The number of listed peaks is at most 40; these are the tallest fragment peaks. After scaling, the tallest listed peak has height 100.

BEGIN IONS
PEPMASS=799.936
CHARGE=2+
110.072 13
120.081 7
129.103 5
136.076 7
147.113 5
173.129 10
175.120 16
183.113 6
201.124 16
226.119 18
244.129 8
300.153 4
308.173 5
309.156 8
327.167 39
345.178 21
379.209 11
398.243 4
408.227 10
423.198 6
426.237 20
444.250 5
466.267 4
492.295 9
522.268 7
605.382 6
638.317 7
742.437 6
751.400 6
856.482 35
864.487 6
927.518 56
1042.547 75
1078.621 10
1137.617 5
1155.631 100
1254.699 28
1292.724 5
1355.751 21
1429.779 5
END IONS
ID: GSVTVLDAGGHLLGFR [0.99]
Modifications: none; Elemental formula: C71H115N21O21; Protein: Heme-binding protein (SRIMR7_19460, A0ABY3Z2Z9); Protein positions: 33-48; Species: Streptomyces rimosus; Measured neutral mass: 1597.857 Da
Labelled peaks: 110.072 -> immonium H, 120.081 -> immonium F, 173.129 -> internal-VT-CO, 175.120 -> y1, 183.113 -> internal-VT-H2O, 201.124 -> internal-VT, 226.119 -> b3-H2O, 244.129 -> b3, 308.173 -> internal-GHL, 327.167 -> b4-H2O, 345.178 -> b4, 379.209 -> y3, 426.237 -> b5-H2O, 444.250 -> b5, 492.295 -> y4, 605.382 -> y5, 742.437 -> y6, 856.482 -> y8, 927.518 -> y9, 1042.547 -> y10, 1137.617 -> y11-H2O, 1155.631 -> y11, 1254.699 -> y12, 1355.751 -> y13

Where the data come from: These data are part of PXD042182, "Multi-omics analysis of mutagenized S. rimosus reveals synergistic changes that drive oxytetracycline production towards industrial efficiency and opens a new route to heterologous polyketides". The sample under study is from Streptomyces rimosus subsp. rimosus. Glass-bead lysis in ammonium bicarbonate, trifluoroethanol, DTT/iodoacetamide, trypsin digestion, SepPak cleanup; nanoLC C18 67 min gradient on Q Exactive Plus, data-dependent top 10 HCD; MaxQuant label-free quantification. Recorded for this sample: material: cells. Proteolytic enzyme: trypsin. Multiply charged fragments may be listed at their singly charged m/z, since the data were charge-deconvoluted.